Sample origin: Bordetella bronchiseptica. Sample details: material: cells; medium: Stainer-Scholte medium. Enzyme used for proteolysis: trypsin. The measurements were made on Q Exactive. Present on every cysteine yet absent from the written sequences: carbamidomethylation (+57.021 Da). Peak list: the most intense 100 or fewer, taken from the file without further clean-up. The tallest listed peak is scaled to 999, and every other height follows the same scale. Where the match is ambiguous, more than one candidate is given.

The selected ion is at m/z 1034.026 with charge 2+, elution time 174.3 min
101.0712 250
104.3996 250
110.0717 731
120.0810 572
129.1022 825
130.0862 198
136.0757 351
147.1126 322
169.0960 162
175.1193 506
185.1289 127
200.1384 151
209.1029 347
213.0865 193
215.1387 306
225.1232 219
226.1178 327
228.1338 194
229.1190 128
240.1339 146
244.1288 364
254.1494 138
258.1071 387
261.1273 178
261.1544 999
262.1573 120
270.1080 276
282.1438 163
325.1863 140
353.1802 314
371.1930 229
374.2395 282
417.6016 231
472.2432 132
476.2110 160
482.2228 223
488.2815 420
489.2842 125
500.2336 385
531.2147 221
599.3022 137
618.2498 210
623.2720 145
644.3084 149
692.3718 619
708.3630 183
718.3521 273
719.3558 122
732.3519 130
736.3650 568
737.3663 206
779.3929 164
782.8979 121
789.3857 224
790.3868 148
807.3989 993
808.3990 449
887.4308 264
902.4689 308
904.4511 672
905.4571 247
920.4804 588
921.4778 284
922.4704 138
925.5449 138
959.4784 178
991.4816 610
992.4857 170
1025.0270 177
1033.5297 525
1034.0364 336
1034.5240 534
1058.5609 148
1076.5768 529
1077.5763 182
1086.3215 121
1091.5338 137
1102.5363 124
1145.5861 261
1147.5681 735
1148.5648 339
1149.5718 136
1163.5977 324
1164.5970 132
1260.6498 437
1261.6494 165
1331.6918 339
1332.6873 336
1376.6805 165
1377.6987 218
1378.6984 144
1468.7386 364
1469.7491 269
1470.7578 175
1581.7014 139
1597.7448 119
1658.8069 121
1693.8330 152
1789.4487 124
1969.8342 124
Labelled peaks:
* 147.1126 = y1
* 261.1544 = y2
* 374.2395 = y3
* 488.2815 = y4
* 692.3718 = y6
* 904.4511 = y8
* 991.4816 = y9
* 1147.5681 = y11
* 1331.6918 = y13
* 1468.7386 = y14
* 371.1930 = b4
* 500.2336 = b5
* 599.3022 = b6
* 736.3650 = b7
* 807.3989 = b8
* 920.4804 = b9
* 1076.5768 = b11
* 1163.5977 = b12
* 1260.6498 = b13
* 129.1022 = y1-H2O
* 130.0862 = y1-NH3
* 244.1288 = y2-NH3
* 887.4308 = y8-NH3
* 225.1232 = b2-H2O
* 282.1438 = b3-H2O
* 353.1802 = b4-H2O
* 482.2228 = b5-H2O
* 718.3521 = b7-H2O
* 789.3857 = b8-H2O
* 902.4689 = b9-H2O
* 1058.5609 = b11-H2O
* 1145.5861 = b12-H2O
* 215.1387 = a2
* 708.3630 = a7
* 1025.0270 = prec-H2O++
* 185.1289 = int(AI)
* 200.1384 = int(NI-CO)
* 209.1029 = int(HA)
* 213.0865 = int(PD)
* 228.1338 = int(NI)
* 229.1190 = int(EV)
* 258.1071 = int(GAE)
* 270.1080 = int(PDG)
* 531.2147 = int(PDGFN)
* 110.0717 = H immonium
* 120.0810 = F immonium
* 262.1573 = y2 13C
* 489.2842 = y4 13C
* 719.3558 = b7-H2O 13C
* 737.3663 = b7 13C
* 790.3868 = b8-H2O 13C
* 808.3990 = b8 13C
* 905.4571 = y8 13C
* 921.4778 = b9 13C
* 992.4857 = y9 13C
* 1077.5763 = b11 13C
* 1148.5648 = y11 13C
* 1149.5718 = y11 13C2
* 1164.5970 = b12 13C
* 1261.6494 = b13 13C
* 1332.6873 = y13 13C
* 1469.7491 = y14 13C
* 1470.7578 = y14 13C2
Putative IDs:
1. ELGAEVHAIGVSPDGFNINK, probability 0.99
Formula: C91H143N25O30
Calculated monoisotopic mass: 2066.0433 Da
Share of listed intensity explained: 74%
Species: Bordetella bronchiseptica
Measured neutral mass: 2066.037 Da
Stretches of unproven order: E1-A4, G10-V11, G15-F16